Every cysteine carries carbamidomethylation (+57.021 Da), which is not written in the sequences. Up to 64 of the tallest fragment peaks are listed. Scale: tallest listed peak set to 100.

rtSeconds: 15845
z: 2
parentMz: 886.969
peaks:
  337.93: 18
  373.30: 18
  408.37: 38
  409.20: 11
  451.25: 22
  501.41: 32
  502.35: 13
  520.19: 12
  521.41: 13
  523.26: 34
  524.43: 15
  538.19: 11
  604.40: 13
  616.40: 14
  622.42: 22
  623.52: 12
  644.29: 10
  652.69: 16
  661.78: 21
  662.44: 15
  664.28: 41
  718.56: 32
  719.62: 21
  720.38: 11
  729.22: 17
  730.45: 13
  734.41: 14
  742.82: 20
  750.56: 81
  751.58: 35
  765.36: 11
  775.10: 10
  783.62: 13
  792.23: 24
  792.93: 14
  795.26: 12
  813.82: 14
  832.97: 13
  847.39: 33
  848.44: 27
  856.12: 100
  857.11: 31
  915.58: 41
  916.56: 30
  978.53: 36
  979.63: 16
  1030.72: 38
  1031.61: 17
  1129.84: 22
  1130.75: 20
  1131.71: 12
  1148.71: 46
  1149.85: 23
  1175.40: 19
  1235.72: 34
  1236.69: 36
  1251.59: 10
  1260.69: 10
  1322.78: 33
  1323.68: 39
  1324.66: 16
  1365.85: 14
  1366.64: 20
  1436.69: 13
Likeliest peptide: [+43.0058]-FFLSSGLIDKVDNFK
Confidence: fairly confident
Modifications: carbamylation on the N-terminus | Explained intensity: 41% | Bond coverage: 10 of 14 | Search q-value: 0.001 | Protein match: Transmembrane protein 43 (TMEM43, Q9BTV4) | Location: 190-204 | Taxon: Homo sapiens | Measured neutral mass: 1771.923 Da | Residues the ladder does not order: G6-L7, I8-D9, N13-K15
Interpreted peaks:
408.37,y3+
409.20,y3+ M+1
451.25,b3+
520.19,b4-H2O+
523.26,y4+
524.43,y4+ M+1
538.19,b4+
604.40,y5-H2O+
622.42,y5+
623.52,y5+ M+1
664.28,b6-H2O+
718.56,y13++
750.56,y6+
751.58,y6+ M+1
792.23,y14++
978.53,y8+
979.63,y8+ M+1
1148.71,y10+
1149.85,y10+ M+1
1235.72,y11+
1322.78,y12+
1365.85,b12+

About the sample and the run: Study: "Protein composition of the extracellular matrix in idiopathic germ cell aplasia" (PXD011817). The sample was obtained from Homo sapiens. Recorded for this sample: material: testis decellularized extracellular matrix; clinical group: idiopathic non-obstructive azoospermia; extract: urea/thiourea/CHAPS/Zwittergent solubilized ECM proteins, tryptic FASP digest. Enzyme used for proteolysis: trypsin. Acquisition instrument: LTQ Orbitrap. Fragments were measured at unit resolution, so match them within 0.5 m/z.